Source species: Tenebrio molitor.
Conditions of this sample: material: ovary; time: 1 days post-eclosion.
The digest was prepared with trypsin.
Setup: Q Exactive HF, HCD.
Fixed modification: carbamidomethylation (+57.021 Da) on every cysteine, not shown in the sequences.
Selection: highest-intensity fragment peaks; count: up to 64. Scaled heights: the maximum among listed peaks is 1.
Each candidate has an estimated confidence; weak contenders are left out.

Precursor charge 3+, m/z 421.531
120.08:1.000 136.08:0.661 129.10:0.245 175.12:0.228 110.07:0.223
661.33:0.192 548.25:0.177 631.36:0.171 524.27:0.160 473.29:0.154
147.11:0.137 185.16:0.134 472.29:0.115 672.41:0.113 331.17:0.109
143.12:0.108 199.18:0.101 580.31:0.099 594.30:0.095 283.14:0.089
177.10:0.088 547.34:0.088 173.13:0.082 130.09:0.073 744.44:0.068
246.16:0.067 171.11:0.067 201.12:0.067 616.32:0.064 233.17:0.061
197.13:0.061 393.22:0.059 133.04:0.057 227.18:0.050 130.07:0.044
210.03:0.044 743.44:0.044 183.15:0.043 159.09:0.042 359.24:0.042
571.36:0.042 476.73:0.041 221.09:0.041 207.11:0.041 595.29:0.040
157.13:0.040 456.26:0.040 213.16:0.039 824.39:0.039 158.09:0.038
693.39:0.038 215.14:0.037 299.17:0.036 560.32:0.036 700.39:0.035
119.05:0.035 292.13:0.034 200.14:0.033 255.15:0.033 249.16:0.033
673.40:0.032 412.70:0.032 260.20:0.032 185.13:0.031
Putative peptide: FYGAYHMFAR [99%]
Mods: none
Chemical formula: C61H79N15O13S
Intensity explained: 46%
Residues the ladder does not order: F1-Y2, G3-A4
Marked peaks: 120.08 -> imm. F, 136.08 -> imm. Y, 175.12 -> y1, 110.07 -> imm. H, 661.33 -> y5, 524.27 -> y4, 331.17 -> y5^2, 283.14 -> a2, 246.16 -> y2, 393.22 -> y3, 476.73 -> y8^2, 824.39 -> y6, 158.09 -> y1-17, 292.13 -> int. YGA, 412.70 -> y6^2